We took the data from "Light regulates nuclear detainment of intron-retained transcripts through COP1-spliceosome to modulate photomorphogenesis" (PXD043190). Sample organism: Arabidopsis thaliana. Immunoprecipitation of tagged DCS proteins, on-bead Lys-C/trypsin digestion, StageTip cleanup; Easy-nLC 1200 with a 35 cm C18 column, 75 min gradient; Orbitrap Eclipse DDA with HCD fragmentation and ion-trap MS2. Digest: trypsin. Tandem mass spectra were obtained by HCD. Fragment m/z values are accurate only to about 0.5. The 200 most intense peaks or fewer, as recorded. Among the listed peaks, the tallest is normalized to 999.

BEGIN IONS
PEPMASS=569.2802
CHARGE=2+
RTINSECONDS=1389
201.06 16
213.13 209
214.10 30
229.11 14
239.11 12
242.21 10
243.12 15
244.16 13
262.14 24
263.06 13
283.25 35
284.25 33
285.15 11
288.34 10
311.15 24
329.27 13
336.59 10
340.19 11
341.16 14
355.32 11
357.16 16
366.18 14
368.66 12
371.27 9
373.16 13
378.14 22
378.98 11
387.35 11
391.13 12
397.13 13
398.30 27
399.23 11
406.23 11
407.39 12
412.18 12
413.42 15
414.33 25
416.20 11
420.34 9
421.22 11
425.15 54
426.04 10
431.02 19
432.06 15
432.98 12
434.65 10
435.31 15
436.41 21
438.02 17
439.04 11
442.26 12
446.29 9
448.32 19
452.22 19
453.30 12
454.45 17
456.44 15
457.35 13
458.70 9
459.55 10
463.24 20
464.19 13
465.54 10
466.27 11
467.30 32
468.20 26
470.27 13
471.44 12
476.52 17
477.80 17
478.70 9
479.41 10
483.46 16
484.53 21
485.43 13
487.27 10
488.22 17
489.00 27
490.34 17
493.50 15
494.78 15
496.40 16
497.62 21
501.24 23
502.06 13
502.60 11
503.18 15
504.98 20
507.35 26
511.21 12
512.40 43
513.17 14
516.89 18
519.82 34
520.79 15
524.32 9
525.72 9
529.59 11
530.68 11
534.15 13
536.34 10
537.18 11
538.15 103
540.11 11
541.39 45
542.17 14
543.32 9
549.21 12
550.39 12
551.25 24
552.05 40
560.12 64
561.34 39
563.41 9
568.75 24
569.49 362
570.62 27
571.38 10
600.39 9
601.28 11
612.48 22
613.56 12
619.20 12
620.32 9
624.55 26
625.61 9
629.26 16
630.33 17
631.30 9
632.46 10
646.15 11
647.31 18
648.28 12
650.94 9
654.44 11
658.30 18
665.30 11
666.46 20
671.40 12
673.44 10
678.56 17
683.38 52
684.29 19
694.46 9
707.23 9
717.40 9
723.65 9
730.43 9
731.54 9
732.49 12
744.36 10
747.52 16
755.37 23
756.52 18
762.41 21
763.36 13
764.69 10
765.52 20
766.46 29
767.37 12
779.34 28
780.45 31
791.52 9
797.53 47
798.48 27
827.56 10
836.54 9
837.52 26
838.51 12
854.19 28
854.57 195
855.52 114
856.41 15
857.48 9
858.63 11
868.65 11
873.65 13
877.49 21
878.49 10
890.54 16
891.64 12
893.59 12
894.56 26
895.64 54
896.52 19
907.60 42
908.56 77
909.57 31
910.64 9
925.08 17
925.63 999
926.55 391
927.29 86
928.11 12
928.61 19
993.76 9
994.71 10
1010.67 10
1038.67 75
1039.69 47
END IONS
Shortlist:
1) VIAGNNGSYDK, probability 99%
PTMs: none | Molecular formula: C48H76N14O18 | Monoisotopic mass: 1136.5462 Da | Error: -0.3 ppm | Share of listed intensity explained: 42% | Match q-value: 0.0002
Fragment matches: y9 = 925.63, y9 iso1 = 926.55, b2 = 213.13, y8 = 854.57, y8 iso1 = 855.52, y9-NH3 = 908.56, y10 = 1038.67, y6 = 683.38, y7 = 797.53, y10 iso1 = 1039.69, y4 = 512.40, y9-H2O = 907.60, y7-NH3 = 780.45, y9-NH3 iso1 = 909.57, y7 iso1 = 798.48, y8-NH3 = 837.52, y6-NH3 = 666.46, y6 iso1 = 684.29, y8-NH3 iso1 = 838.51